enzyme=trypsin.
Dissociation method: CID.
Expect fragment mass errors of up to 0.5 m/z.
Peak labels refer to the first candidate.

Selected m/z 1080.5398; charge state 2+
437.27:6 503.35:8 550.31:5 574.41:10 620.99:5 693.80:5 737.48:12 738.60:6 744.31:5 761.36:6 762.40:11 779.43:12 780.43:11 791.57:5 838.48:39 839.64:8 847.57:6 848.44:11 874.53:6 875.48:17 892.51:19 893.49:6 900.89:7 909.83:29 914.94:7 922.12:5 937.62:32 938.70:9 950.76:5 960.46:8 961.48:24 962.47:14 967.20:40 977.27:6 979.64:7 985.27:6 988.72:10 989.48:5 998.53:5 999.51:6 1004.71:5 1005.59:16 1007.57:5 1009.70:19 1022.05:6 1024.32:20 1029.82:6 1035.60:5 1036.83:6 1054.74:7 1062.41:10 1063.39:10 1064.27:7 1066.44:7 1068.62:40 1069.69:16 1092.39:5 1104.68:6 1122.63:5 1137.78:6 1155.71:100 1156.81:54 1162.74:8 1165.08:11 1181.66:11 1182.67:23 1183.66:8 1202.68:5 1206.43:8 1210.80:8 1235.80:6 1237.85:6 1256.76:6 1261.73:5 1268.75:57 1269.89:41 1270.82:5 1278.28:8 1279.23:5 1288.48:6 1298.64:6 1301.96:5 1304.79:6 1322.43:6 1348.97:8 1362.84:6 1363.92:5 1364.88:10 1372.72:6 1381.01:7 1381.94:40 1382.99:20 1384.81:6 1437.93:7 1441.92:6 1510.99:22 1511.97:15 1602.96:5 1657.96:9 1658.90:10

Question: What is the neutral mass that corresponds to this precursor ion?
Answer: Taking the proton mass 1.00728 off the m/z and then multiplying by 2 gives 2159.065 Da.

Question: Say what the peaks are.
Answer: y10 (1155.71), y11 (1268.75), y10 13C (1156.81), y11 13C (1269.89), y16(2+) (967.20), y12 (1381.94), y9 (1068.62), y7 (838.48), y8 (937.62), y15(2+) (909.83), y13 (1510.99), y12 13C (1382.99), y17(2+) (1024.32), b7 (892.51), b7-NH3 (875.48), b8 (1005.59), y9 13C (1069.69), y13 13C (1511.97), y6 (737.48), b6 (779.43), b6-NH3 (762.40), y5 (574.41), y14 13C (1658.90), y12-NH3 (1364.88), y14 (1657.96), y8 13C (938.70), b4 or y4 (503.35), y7 13C (839.64), y6 13C (738.60), b7 13C (893.49), y10-H2O (1137.78), b7-H2O (874.53), b11-H2O (1304.79), b6-H2O (761.36)

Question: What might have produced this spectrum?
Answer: INDC(cam)FELLSMVTYADKLK
Estimated confidence: confident, 99%

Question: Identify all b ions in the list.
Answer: b6, b7 and b8.

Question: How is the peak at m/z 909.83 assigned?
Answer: The ion y15(2+) accounts for m/z 909.83: the last 15 residues (CFELLSMVTYADKLK), charge 2+.